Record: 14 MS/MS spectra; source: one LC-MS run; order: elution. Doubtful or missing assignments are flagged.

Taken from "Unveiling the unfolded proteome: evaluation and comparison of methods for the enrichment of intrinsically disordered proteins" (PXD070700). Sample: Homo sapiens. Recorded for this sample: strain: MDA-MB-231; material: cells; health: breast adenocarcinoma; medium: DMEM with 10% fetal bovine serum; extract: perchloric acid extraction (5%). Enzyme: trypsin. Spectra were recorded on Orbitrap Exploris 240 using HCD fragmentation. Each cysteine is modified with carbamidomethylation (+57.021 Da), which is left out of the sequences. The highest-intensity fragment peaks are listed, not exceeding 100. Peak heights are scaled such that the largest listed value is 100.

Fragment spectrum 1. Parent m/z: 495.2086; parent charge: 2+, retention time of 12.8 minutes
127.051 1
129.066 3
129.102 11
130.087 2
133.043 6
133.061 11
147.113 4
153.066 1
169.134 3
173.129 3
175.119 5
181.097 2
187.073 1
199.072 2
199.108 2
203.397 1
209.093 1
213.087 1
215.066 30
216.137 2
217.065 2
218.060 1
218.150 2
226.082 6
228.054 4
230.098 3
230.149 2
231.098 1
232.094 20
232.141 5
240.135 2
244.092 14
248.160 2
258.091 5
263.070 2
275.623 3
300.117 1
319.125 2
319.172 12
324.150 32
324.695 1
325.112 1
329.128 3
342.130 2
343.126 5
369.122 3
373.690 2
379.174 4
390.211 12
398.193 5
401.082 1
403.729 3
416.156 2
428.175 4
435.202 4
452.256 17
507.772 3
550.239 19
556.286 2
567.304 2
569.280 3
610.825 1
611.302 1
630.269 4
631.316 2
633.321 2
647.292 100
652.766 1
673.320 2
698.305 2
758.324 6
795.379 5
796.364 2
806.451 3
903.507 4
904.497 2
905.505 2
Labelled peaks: 175.119 y1; 232.141 y2; 319.172 y3; 390.211 y4; 550.239 y5; 275.623 y5²⁺; 647.292 y6; 324.150 y6²⁺; 215.066 b2; 343.126 b3; 630.269 y6-NH3; 758.324 y7-NH3; 379.174 y7-H2O²⁺; 325.112 b3-H2O; 187.073 a2; 230.098 internal-PC-CO; 244.092 internal-DQ; 258.091 internal-PC; 329.128 internal-PCA; 133.043 imm(C(cam))
Suggested sequence: (+42.01)-GDQPCASGR - 0.99
Elemental formula: C37H60N14O16S
Cleavages seen: 7 of 8
Protein: Negative regulator of P-body association (NBDY, A0A0U1RRE5)

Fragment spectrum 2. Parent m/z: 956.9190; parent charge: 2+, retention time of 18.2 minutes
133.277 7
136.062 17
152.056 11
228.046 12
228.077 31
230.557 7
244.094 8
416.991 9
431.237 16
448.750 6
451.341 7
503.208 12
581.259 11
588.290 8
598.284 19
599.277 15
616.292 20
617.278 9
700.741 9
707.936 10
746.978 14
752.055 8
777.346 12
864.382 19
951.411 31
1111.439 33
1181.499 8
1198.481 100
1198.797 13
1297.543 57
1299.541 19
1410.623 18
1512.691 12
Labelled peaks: 431.237 y3; 777.346 y7; 864.382 y8; 951.411 y9; 1111.439 y10; 1198.481 y11; 1297.543 y12; 1410.623 y13; 503.208 b5; 616.292 b6; 598.284 b6-H2O; 244.094 internal-NE
Suggested sequence: ASNETLVSCSSSGSDQQR - 0.90
Elemental formula: C72H121N25O34S
Cleavages seen: 8 of 17
Protein: Spermatogenesis-associated protein 33 (SPATA33, Q96N06)

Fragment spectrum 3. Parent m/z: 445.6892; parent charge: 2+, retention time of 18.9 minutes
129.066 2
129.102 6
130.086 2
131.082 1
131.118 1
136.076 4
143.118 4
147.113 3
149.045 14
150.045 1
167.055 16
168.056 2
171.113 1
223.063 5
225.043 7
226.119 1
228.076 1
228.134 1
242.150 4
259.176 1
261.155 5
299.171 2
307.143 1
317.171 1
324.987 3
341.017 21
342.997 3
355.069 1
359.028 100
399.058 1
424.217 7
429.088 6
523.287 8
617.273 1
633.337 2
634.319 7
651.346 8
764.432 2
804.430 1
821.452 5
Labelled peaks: 147.113 y1; 307.143 y2; 617.273 y4; 129.102 y1-H2O; 130.086 y1-NH3; 131.082 a2; 136.076 imm(Y)
Suggested sequence: ASDYFCK - 0.90
Elemental formula: C39H55N9O13S
Cleavages seen: 3 of 6
Protein: Protein jagged-1 (JAG1, P78504)

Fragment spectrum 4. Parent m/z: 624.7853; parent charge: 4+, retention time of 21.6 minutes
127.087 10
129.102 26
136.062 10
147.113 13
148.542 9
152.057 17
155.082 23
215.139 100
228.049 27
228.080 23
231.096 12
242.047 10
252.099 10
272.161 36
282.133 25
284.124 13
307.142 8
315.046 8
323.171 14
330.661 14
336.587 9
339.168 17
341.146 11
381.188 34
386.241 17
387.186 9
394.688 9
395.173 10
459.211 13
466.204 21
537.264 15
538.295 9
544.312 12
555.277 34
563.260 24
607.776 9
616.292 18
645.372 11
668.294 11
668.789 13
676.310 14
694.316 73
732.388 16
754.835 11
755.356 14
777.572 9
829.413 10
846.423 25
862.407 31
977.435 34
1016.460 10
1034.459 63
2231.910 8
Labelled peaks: 538.295 y4; 754.835 y12²⁺; 395.173 b4; 466.204 b5; 563.260 b6; 282.133 b6²⁺; 330.661 b7²⁺; 394.688 b8²⁺; 459.211 b9²⁺; 668.294 y10-NH3²⁺
Suggested sequence: ADHAAPPQEAGVQCTCQHYTVR - 0.90
Elemental formula: C103H158N34O35S2
Cleavages seen: 8 of 21
Protein: LBH domain-containing protein 1 (LBHD1, Q9BQE6)
Further peaks fit a co-eluting peptide: HTAAPTDPADGPV, 2+, precursor 624.80. Ions: 215.139 y2; 272.161 y3; 381.188 b4; 387.186 y4; 555.277 y6; 694.316 b7; 862.407 b9; 977.435 b10; 1034.459 b11

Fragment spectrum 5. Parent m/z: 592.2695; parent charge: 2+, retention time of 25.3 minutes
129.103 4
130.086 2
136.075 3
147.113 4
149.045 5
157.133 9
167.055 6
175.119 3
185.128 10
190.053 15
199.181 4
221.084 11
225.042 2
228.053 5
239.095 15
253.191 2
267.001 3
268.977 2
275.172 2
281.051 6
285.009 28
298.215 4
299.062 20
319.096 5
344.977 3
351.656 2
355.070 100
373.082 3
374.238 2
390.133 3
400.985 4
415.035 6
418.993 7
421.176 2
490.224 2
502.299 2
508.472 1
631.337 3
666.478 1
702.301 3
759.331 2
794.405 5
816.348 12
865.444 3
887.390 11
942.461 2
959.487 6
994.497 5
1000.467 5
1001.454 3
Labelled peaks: 147.113 y1; 275.172 y2; 374.238 y3; 502.299 y4; 631.337 y5; 794.405 y6; 865.444 y7; 190.053 b1; 319.096 b2; 390.133 b3; 129.103 y1-H2O; 130.086 y1-NH3; 136.075 imm(Y)
Suggested sequence: (+42.01)-M(+15.99)EAYEQVQK - 0.90
Elemental formula: C50H78N12O19S
Cleavages seen: 8 of 8
Protein: Protein FAM32A (FAM32A, Q9Y421)
Further peaks fit a co-eluting peptide: ALLAGGPDEADR, 2+, precursor 592.80. Ions: 175.119 y1; 185.128 b2; 298.215 b3; 490.224 y4; 702.301 y6; 759.331 y7; 816.348 y8; 887.390 y9; 1000.467 y10

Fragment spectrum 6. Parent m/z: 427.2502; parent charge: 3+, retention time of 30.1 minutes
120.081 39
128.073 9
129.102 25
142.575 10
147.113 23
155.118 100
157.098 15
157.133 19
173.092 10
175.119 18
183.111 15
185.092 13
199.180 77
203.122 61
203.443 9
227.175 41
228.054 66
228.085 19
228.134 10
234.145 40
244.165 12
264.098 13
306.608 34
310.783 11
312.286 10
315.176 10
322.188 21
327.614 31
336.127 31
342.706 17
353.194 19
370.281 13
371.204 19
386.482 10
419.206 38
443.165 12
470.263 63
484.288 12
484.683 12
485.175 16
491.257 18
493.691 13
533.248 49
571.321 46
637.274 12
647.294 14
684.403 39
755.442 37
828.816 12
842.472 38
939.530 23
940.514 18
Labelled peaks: 147.113 y1; 234.145 y2; 371.204 y3; 484.288 y4; 571.321 y5; 684.403 y6; 342.706 y6²⁺; 755.442 y7; 842.472 y8; 939.530 y9; 470.263 y9²⁺; 227.175 b2; 129.102 y1-H2O; 353.194 y3-H2O; 199.180 a2
Suggested sequence: ILNPSALSLHSK - 0.99
Elemental formula: C57H98N16O17
Cleavages seen: 10 of 11
Protein: Leukemia inhibitory factor (LIF, P15018)

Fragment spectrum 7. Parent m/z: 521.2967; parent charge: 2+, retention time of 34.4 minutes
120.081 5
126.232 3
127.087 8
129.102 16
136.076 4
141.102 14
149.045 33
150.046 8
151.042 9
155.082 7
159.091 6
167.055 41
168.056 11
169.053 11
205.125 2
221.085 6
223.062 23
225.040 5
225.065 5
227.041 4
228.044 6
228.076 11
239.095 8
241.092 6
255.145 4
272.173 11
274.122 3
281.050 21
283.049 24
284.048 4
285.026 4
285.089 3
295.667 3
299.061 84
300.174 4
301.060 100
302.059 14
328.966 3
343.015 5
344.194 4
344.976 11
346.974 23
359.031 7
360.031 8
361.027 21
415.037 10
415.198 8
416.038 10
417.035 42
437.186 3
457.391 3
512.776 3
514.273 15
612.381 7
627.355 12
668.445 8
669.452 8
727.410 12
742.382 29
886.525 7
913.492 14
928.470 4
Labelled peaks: 272.173 y2; 612.381 y5; 727.410 y6; 913.492 y7; 255.145 y2-NH3; 512.776 p-NH3²⁺; 159.091 imm(W)
Suggested sequence: KWDNLLPR - 0.90
Elemental formula: C48H76N14O12
Cleavages seen: 4 of 7
Protein: Isoform 2 of High mobility group protein HMGI-C (HMGA2, P52926-2)
Further peaks fit a co-eluting peptide: LWDIGGQPR, 2+, precursor 521.28. Ions: 415.198 b3; 514.273 y5; 627.355 y6; 742.382 y7; 928.470 y8

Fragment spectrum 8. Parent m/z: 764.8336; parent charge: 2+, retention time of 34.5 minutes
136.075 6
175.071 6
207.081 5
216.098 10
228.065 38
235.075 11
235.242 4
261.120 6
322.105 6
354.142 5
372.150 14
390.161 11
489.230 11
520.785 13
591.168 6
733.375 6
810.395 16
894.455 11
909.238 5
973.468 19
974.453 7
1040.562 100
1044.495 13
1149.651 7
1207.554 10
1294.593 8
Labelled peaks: 1207.554 y11; 1294.593 y12; 235.075 b2; 322.105 b3; 207.081 a2
Suggested sequence: SM(+15.99)SCEESNIGAISK - 0.60

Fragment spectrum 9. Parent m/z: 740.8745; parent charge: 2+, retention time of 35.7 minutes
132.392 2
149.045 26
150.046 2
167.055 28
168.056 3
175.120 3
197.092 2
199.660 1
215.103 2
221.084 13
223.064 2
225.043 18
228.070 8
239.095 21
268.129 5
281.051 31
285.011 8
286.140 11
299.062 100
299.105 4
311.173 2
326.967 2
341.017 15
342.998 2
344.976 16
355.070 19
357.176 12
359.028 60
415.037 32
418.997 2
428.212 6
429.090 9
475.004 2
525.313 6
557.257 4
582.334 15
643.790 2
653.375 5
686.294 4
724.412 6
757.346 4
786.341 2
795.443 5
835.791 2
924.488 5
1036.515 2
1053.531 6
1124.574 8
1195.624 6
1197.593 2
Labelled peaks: 175.120 y1; 924.488 y9; 1124.574 y11; 1195.624 y12; 215.103 b2; 286.140 b3; 357.176 b4; 557.257 b6; 197.092 b2-H2O; 268.129 b3-H2O
Suggested sequence: DVAAEAGVSKYTGGR - 0.55; DVAAAEGVSKYTGGR - 0.30

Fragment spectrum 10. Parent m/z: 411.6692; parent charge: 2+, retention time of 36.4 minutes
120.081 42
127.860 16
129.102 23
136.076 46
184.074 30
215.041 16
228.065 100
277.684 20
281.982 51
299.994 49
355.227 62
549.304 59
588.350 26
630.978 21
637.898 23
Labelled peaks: -
Suggested sequence: KCPESDS - 0.60

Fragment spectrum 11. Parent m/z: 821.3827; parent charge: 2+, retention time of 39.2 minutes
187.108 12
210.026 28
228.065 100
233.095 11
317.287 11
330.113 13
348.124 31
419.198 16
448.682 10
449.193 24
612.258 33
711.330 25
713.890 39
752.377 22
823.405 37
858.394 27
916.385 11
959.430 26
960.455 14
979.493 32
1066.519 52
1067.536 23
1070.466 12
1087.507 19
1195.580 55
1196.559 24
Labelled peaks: 752.377 y7; 823.405 y8; 979.493 y10; 1066.519 y11; 1195.580 y12; 233.095 b2; 348.124 b3; 330.113 b3-H2O
Suggested sequence: MTDVESGVANFASSAR - 0.90
Elemental formula: C67H108N20O26S
Cleavages seen: 7 of 15
Protein: cAMP-dependent protein kinase inhibitor beta (PKIB, Q9C010)

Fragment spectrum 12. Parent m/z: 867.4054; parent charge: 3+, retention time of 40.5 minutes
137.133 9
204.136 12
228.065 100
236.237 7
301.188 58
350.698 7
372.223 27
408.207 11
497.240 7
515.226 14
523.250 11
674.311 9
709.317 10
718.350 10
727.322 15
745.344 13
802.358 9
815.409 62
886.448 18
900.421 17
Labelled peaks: 204.136 y2; 301.188 y3; 372.223 y4; 718.350 y7; 815.409 y8; 408.207 y8²⁺; 886.448 y9; 674.311 b7; 745.344 b8; 802.358 b9; 727.322 b8-H2O; 515.226 internal-PCSVA; 523.250 internal-PPEAAG
Suggested sequence: TEDSGLAAGPPEAAGENFAPCSVAPGK - 0.90
Elemental formula: C110H170N30O41S
Cleavages seen: 9 of 26
Protein: FLYWCH family member 2 (FLYWCH2, Q96CP2)

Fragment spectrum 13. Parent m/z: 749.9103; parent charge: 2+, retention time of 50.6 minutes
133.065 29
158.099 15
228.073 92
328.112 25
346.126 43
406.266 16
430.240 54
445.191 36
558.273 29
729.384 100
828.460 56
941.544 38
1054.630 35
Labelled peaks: 430.240 y4; 729.384 y7; 828.460 y8; 941.544 y9; 1054.630 y10; 346.126 b3; 445.191 b4; 558.273 b5; 328.112 b3-H2O
Suggested sequence: DTEVLLVGLEPGTR - 0.90
Elemental formula: C65H111N17O23
Cleavages seen: 6 of 13
Protein: Receptor-type tyrosine-protein phosphatase eta (PTPRJ, Q12913)

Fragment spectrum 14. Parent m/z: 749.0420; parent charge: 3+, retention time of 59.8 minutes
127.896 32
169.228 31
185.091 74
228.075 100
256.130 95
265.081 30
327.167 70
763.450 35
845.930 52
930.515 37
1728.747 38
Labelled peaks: 763.450 y6; 185.091 b2; 256.130 b3; 327.167 b4
Suggested sequence: (+42.01)-AAAAASAPQQLSDEELFSQLR - 0.60